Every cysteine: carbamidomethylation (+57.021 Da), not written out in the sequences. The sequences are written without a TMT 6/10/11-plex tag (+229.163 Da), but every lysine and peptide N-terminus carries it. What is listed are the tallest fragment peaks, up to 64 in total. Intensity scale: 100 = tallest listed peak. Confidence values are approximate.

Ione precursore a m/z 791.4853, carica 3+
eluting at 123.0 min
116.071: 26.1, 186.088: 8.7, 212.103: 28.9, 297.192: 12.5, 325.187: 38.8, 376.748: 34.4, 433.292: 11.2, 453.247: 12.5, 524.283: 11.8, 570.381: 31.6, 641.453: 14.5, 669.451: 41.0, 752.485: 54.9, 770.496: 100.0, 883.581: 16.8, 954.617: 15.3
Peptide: LLGGVTIAQGGVLPNIQAVLLP [very likely, 90%]
Cleavages seen: 6 of 21
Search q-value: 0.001
Assigned peaks: {"116.071": "y_1", "570.381": "b_4", "669.451": "b_5", "770.496": "b_6", "883.581": "b_7", "954.617": "b_8", "752.485": "b_6-H2O", "641.453": "a_5", "186.088": "QG internal", "212.103": "PN internal", "325.187": "LPN internal", "453.247": "PNIQ internal", "524.283": "PNIQA internal"}

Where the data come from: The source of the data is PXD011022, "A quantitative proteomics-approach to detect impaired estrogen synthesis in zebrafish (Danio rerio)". Species of origin: Danio rerio. Sample details: material: testis; time: 21 days exposure. The proteins were cleaved with trypsin. Source instrument: Q Exactive.